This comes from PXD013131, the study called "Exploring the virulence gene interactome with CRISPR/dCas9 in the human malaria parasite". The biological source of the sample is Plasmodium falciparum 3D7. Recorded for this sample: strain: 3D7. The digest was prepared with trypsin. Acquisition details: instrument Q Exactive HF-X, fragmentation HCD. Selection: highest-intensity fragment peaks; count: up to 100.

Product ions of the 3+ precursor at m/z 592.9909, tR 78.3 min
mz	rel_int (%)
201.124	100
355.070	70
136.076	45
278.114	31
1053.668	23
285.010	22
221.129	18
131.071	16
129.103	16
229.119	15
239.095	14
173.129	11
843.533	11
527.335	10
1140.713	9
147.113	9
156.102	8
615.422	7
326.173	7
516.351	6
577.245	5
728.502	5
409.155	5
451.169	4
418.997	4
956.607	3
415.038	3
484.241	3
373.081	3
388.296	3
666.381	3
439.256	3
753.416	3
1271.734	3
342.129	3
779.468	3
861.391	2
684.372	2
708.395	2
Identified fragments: 129.103 y1-H2O | 136.076 imm Y | 147.113 y1 | 201.124 a2 | 229.119 b2 | 278.114 int(YN) | 326.173 int(PLD) | 388.296 y3 | 409.155 int(YNM) | 439.256 int(PLDI) | 516.351 y4 | 527.335 y9(2+) | 615.422 y5 | 666.381 int(PLDIVQ) | 728.502 y6 | 843.533 y7 | 956.607 y8 | 1053.668 y9 | 1140.713 y10 | 1271.734 y11
Ranked matches: {"DIYNMSPLDIVQIKK": "almost certain, 99%"}
Mods: none; Formula: C80H133N19O24S; Mass error: +1.0 ppm; Intensity explained: 62%; Backbone bonds with an ion: 11 of 14; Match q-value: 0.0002; Protein: PHAX domain-containing protein, putative (PF3D7_1021900, Q8IJI4); Organism: Plasmodium falciparum; Residues whose order the peaks leave open: D1-I2, Y3-N4, I13-K14